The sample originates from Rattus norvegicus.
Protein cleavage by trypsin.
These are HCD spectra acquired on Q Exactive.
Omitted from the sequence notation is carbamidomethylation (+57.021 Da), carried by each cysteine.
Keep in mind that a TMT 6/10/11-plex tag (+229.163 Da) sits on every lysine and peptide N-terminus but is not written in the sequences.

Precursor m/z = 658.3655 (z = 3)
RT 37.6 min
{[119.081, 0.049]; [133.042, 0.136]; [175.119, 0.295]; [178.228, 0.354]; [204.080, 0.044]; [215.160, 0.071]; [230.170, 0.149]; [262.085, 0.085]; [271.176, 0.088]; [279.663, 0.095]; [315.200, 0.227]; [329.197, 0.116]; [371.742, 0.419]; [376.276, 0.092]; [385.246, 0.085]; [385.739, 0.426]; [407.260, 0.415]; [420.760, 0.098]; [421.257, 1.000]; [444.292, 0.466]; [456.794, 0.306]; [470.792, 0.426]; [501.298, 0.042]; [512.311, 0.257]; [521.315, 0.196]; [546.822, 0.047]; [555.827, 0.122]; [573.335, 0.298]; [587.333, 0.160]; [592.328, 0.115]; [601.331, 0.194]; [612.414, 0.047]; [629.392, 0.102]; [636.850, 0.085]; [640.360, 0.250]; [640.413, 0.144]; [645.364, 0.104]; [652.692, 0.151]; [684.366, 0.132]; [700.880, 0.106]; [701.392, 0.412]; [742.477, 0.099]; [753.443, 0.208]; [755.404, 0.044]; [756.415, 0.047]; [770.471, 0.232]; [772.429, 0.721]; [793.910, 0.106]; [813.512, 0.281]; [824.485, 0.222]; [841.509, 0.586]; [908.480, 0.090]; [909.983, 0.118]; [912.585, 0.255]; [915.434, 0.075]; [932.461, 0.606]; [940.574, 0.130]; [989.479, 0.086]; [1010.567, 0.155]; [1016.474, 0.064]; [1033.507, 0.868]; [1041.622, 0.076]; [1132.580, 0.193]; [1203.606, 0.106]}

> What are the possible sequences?
RDGVLAVTCAQEGVIR
Probability: 99%
Lower-ranked matches: n/a

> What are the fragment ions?
imm(C(cam)): 133.042
y1: 175.119
tag ion: 230.170
internal TC: 262.085
y2-17: 271.176
b3^2: 279.663
b4^2: 329.197
internal LAVT: 385.246
b5^2: 385.739
b6^2: 421.257
y4: 444.292
b7^2: 470.792
b2: 501.298
b8-18^2: 512.311
b8^2: 521.315
y5: 573.335
b9-18^2: 592.328
b9^2: 601.331
b10^2: 636.850
b4-17: 640.360
prec-17^3: 652.692
y6-17: 684.366
b11^2: 700.880
y6: 701.392
a5: 742.477
b5-17: 753.443
y7-17: 755.404
b5: 770.471
y7: 772.429
b13^2: 793.910
a6: 813.512
b6-17: 824.485
b6: 841.509
a7: 912.585
y8-17: 915.434
y8: 932.461
b7: 940.574
y9-17: 1016.474
y9: 1033.507
b8: 1041.622
y10: 1132.580
y11: 1203.606

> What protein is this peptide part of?
Acyl-coenzyme A thioesterase 8 (Acot8, Q8VHK0), residues 295 to 310.

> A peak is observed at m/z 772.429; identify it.
Peak at m/z 772.429, assigned y7: the last 7 residues (AQEGVIR), charge 1+.

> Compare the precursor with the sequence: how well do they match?
Calc. m/z 658.3648, error +1.0 ppm.